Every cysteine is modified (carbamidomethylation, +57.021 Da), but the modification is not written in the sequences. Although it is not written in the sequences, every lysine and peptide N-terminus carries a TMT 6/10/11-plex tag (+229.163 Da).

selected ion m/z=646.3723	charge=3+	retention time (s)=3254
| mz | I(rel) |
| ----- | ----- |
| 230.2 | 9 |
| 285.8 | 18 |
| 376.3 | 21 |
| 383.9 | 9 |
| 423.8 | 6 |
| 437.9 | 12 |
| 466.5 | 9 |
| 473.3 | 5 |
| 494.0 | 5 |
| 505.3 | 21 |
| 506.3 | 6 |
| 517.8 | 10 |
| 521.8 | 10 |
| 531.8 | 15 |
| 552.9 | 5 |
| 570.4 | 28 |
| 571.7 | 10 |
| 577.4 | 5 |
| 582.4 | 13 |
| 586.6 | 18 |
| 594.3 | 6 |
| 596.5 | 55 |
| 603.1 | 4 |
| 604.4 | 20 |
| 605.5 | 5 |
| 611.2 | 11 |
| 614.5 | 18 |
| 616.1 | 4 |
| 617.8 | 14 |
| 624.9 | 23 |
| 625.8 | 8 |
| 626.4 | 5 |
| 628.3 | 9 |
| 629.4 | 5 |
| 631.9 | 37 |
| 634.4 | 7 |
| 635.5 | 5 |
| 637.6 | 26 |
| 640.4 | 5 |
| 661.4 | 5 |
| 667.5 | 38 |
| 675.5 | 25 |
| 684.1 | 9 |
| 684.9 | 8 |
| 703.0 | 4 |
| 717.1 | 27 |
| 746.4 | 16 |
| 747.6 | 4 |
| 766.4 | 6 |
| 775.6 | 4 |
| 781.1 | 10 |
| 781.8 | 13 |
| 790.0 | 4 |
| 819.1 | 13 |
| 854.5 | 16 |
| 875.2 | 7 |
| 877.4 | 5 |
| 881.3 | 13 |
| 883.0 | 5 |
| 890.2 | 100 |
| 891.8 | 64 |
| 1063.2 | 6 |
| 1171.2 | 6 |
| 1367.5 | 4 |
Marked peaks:
376.3  y1 +K
505.3  y2 +E
604.4  y3 +V
675.5  y4 +A
746.4  y5 +A
775.6  y10++
819.1  y11++ +S
437.9  b4++
466.5  b5++ +G
531.8  b6++ +M
596.5  b7++ +E
631.9  b8++ +A
667.5  b9++ +A
717.1  b10++ +V
781.8  b11++ +E
640.4  precursor-H2O+++
506.3  y2 isotope
605.5  y3 isotope
747.6  y5 isotope
First choice: ASKEGMEAAVEK - 0.99
Modifications: only the fixed ones
Calculated mass: 1936.0908 Da
Intensity explained: 38%
Backbone bonds with an ion: 10 of 11
Protein's organism: Homo sapiens
Residues whose order the peaks leave open: K3-E4

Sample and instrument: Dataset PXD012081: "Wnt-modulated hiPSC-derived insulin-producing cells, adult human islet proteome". The analysed material came from Homo sapiens. Sample details: run type: fraction series; material: hiPSC-derived pancreatic endocrine cells and adult pancreatic islets (mixed in TMT pool); extract: basic pH reversed-phase peptide fraction. Enzymatic digestion was performed using trypsin. Instrument: Orbitrap Fusion (fragmentation by CID). Fragment m/z values are accurate only to about 0.5.